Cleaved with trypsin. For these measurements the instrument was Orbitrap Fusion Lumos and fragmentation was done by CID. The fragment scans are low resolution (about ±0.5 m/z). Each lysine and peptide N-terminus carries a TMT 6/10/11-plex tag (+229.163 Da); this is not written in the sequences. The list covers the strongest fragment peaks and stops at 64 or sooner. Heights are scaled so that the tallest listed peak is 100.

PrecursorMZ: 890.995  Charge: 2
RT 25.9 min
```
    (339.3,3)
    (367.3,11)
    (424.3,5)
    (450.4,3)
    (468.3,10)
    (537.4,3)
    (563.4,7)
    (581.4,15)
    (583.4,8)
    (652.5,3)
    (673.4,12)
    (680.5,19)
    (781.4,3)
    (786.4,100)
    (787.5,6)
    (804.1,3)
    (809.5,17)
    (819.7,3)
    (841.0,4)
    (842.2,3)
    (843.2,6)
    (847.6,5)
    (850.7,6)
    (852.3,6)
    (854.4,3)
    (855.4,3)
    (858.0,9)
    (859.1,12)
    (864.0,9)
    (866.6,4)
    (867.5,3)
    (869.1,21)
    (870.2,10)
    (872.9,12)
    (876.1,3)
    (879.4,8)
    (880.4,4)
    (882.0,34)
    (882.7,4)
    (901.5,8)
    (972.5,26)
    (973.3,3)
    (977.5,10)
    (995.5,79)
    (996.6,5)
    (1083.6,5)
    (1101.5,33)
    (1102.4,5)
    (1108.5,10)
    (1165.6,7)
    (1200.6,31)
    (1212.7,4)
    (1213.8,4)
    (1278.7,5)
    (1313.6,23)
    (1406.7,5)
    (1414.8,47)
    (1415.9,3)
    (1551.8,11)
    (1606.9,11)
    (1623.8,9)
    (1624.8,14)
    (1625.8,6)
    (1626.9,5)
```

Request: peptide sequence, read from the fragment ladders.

The precursor at m/z 890.995, charge 2+, has a neutral mass of 1779.975 Da.

y series, read from the C-terminus, starting from water plus a proton (19.018):
y(n) 673.4: +654.4 = residues left unassigned
y(n) 786.4: +113.0 = L/I
y(n) 901.5: +115.1 = D
y(n) 972.5: +71.0 = A
y(n) 1101.5: +129.0 = E
y(n) 1200.6: +99.1 = V
y(n) 1313.6: +113.0 = L/I
y(n) 1414.8: +101.2 = T
Subtracting the last y ion from MH+: 366.2 = H with the terminal +229.16

b ions, from the N-terminus, starting at a proton (1.007):
b1 367.3: +366.3 = H with the terminal +229.16
b2 468.3: +101.0 = T
b3 581.4: +113.1 = L/I
b4 680.5: +99.1 = V
b5 809.5: +129.0 = E
b(n) 995.5: +186.0 = a gap that fits W, or A + D, or E + G, or S + V (order open)
b(n) 1108.5: +113.0 = L/I
b(n) 1165.6: +57.1 = G
b(n) 1278.7: +113.1 = L/I
b(n) 1406.7: +128.0 = Q
b(n) 1606.9: +200.2 = a gap that fits A + E, or C + P, or L/I + S, or T + V (order open)
Delta mass, final b ion to full peptide (MH+ minus water): 156.1 = R

These steps get as far as HTLVEADLGLQ[200.2 Da]R, leaving the gaps open. L is written for L/I.

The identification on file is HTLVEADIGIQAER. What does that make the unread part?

200.2 Da is AE, whose residues add up to 200.080.
Whole peptide: calculated 1779.968 Da, measured 1779.975.

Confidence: secure, 99%
Fragment ions: 786.4 -> y7, 995.5 -> b7, 1414.8 -> y13, 882.0 -> parent-H2O²⁺, 1101.5 -> y10, 1200.6 -> y11, 972.5 -> y9, 1313.6 -> y12, 680.5 -> b4, 809.5 -> b5, 581.4 -> b3, 673.4 -> y6, 1606.9 -> b13, 367.3 -> b1, 1108.5 -> b8, 468.3 -> b2, 977.5 -> b7-H2O, 901.5 -> y8, 1165.6 -> b9, 563.4 -> b3-H2O, 787.5 -> y7 M+1, 1406.7 -> b11, 1278.7 -> b10, 996.6 -> b7 M+1, 1102.4 -> y10 M+1, 1083.6 -> y10-H2O, 450.4 -> b2-H2O, 781.4 -> a5, 339.3 -> a1, 652.5 -> a4, 1415.9 -> y13 M+1